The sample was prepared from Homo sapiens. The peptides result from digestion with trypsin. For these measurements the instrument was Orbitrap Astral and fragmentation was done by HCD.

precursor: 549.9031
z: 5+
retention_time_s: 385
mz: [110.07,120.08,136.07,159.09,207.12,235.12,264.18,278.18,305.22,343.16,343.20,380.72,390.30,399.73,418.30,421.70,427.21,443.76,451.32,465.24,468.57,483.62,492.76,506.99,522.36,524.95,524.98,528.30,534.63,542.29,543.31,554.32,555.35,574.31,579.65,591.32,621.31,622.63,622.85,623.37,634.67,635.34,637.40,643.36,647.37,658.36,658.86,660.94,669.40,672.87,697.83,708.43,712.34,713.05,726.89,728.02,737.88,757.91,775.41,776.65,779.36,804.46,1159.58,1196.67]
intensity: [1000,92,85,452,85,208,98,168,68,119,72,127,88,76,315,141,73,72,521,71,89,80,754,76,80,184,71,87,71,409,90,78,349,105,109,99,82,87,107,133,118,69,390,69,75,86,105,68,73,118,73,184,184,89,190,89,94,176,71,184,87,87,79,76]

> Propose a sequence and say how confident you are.
  [TMTpro]-LHWGGEVIPHAAAQEHAWK[TMTpro] [very high, 99%]

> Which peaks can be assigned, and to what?
110.07,imm(H)
159.09,imm(W)
207.12,int PH-CO
235.12,int PH
278.18,b2++
343.16,int GGEV
390.30,a1
399.73,b4++
418.30,b1
451.32,y1
492.76,b6++
524.95,b12+++
542.29,b7++
555.35,b2
591.32,b14+++
622.85,y8++
637.40,y2
647.37,b9++
658.36,y9++
658.86,y9++ iso1
708.43,y3
726.89,y10++
775.41,y11++
1196.67,b8

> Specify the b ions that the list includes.
b1, b2, b4, b6, b7, b8, b9, b12 and b14.

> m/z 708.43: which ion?
For m/z 708.43, the assignment is y3: the last 3 residues (AWK), charge 1+.

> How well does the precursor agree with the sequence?
Theory gives m/z 549.9032; the error is then -0.2 ppm.

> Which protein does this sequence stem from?
Bile acid-CoA:amino acid N-acyltransferase (BAAT, Q14032), residues 382 to 400.